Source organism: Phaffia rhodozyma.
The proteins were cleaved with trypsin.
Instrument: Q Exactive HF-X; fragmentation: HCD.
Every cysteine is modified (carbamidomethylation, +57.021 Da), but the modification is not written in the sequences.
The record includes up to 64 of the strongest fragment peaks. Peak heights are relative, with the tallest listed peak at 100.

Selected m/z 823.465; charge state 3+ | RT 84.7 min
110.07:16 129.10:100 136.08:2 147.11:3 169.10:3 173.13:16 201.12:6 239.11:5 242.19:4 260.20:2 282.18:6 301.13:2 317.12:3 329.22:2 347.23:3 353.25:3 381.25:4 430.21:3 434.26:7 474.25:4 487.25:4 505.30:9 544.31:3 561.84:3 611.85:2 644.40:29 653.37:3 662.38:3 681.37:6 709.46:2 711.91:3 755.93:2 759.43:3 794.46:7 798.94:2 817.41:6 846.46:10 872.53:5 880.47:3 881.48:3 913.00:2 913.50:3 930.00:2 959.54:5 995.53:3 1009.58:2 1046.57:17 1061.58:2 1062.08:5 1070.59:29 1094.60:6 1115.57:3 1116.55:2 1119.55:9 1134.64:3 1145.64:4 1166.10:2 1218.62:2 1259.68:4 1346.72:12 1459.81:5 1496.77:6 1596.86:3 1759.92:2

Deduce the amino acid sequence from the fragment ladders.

Charge 3+ and m/z 823.465 put the neutral mass of the precursor at 2467.373 Da.

y series read C-terminus first; origin at water plus a proton (19.018):
y1 147.11: +128.09 = K
y2 260.20: +113.09 = L/I
y3 347.23: +87.03 = S
y4 434.26: +87.03 = S
y6 644.40: +210.14 = tentatively L/I + P, order unknown
y7 759.43: +115.03 = D
y8 846.46: +87.03 = S
y9 959.54: +113.08 = L/I
y10 1046.57: +87.03 = S
y11 1145.64: +99.07 = V
y12 1259.68: +114.04 = N
y13 1346.72: +87.04 = S
y14 1459.81: +113.09 = L/I
y15 1596.86: +137.05 = H
y16 1759.92: +163.06 = Y
Gap from the last y ion to MH+: 708.46 = an open gap

From a start of one proton (1.007), the b ions read from the N-terminal end:
b2 201.12: +200.11 = tentatively L/I + S, or T + V, order unknown
b3 329.22: +128.10 = K
b? 709.46: +380.24 = an open gap
b? 872.53: +163.07 = Y
b? 1009.58: +137.05 = H

Together the steps give [200.11 Da]K[380.24 Da]YHLSNVSLSD[210.14 Da]SSLK, with each open stretch written as its mass. Each L may be isoleucine.

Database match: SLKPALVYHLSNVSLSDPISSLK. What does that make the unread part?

200.11: SL, 200.116 by calculation
380.24: PALV, 380.242 by calculation
210.14: PI, 210.137 by calculation
Its calculated mass is 2467.369 Da, and the precursor gives 2467.373.

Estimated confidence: 0.99
Explained peaks:
ion	m/z
y1	147.11
y2	260.20
y3	347.23
y4	434.26
y6	644.40
y7	759.43
y8	846.46
y9	959.54
y10	1046.57
y11	1145.64
y12	1259.68
y13	1346.72
y14	1459.81
y15	1596.86
y15²⁺	798.94
y16	1759.92
y16²⁺	880.47
y17²⁺	930.00
y20²⁺	1070.59
y21²⁺	1134.64
y22³⁺	794.46
b2	201.12
b3	329.22
b7	709.46
b8	872.53
b9	1009.58
b9²⁺	505.30
b10²⁺	561.84
b12²⁺	662.38
b13²⁺	711.91
b17²⁺	913.00
b20²⁺	1061.58
y1-H2O	129.10
y2-H2O	242.19
y20-NH3²⁺	1062.08
b12-H2O²⁺	653.37
a2	173.13
int PA	169.10
int PAL	282.18
int YH	301.13
int PALV	381.25
int PALVY	544.31
int PALVYH	681.37
Imm-H	110.07
Imm-Y	136.08
b17²⁺ 13C	913.50